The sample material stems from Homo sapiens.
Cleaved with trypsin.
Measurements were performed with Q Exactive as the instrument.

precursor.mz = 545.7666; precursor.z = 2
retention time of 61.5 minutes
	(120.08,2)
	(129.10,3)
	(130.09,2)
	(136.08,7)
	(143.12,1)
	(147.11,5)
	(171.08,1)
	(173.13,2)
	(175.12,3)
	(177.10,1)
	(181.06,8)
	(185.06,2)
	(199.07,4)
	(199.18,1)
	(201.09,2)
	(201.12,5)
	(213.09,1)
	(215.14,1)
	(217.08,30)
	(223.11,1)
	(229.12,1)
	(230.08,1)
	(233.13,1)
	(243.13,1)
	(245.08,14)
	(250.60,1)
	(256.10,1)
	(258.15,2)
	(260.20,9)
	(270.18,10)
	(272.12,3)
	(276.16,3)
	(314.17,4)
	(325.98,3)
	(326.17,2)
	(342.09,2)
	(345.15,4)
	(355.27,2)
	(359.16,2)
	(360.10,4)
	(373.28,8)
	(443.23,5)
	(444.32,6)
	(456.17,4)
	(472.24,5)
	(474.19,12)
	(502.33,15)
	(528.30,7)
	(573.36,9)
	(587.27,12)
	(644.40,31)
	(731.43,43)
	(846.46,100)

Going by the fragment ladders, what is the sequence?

The precursor is at m/z 545.7666, its charge is 2+, and its neutral mass is 1089.519 Da.

The y series is read from the C-terminus and starts from water plus a proton (19.018):
y1 147.11: +128.09 = K
y2 260.20: +113.09 = L/I
y3 373.28: +113.08 = L/I
y4 444.32: +71.04 = A
y5 573.36: +129.04 = E
y6 644.40: +71.04 = A
y7 731.43: +87.03 = S
y8 846.46: +115.03 = D
From the final y ion to the whole peptide (MH+): 244.07 = a gap (could be D + E, in either order)

b ladder, starting at 1.007 for a proton, read from the N-terminus:
b2 245.08: +244.07 = a gap (could be D + E, or M(+15.99) + P, in either order)
b3 360.10: +115.02 = D

So far the sequence reads (244.07 Da)DSAEALLK, with masses in place of the unread parts. Read L as L or I.

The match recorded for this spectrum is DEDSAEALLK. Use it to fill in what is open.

- DE: calculated 244.070, observed 244.07
The whole peptide comes to 1089.519 Da, against 1089.519 measured.

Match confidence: confident
Annotated peaks:
mz,ion
129.10,y1-H2O
130.09,y1-NH3
147.11,y1
201.09,int(AE)
217.08,a2
245.08,b2
260.20,y2
272.12,int(AEA)
314.17,int(EAL)
342.09,b3-H2O
355.27,y3-H2O
359.16,int(SAEA)
360.10,b3
373.28,y3
444.32,y4
573.36,y5
644.40,y6
731.43,y7
846.46,y8